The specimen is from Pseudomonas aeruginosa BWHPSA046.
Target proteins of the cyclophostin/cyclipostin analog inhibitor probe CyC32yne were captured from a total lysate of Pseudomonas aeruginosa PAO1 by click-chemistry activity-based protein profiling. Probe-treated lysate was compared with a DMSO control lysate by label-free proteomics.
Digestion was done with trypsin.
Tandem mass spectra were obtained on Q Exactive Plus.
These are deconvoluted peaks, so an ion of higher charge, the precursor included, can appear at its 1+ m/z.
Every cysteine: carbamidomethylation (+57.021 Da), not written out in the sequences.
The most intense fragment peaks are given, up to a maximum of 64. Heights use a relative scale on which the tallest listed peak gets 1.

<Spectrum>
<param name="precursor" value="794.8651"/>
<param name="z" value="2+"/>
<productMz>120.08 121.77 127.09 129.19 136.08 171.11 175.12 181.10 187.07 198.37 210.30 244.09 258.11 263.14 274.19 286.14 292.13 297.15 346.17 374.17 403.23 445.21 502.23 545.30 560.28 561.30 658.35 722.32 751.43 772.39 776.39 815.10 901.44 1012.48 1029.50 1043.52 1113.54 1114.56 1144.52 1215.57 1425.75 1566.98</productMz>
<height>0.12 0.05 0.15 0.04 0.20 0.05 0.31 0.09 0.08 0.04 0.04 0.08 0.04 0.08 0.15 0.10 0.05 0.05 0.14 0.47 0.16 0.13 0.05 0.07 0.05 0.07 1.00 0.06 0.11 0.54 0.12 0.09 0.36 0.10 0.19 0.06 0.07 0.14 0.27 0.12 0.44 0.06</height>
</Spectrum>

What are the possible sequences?
1. [-17.0265]-QYVADQENPSAEVR | high

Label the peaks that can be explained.
175.12,y1
274.19,y2
403.23,y3
561.30,y5
658.35,y6
772.39,y7
901.44,y8
1029.50,y9
1144.52,y10
1215.57,y11
374.17,b3
445.21,b4
1012.48,y9-NH3
346.17,a3
171.11,int. VA
187.07,int. AD
244.09,int. DQ
258.11,int. QE
263.14,int. YV
286.14,int. VAD
136.08,imm(Y)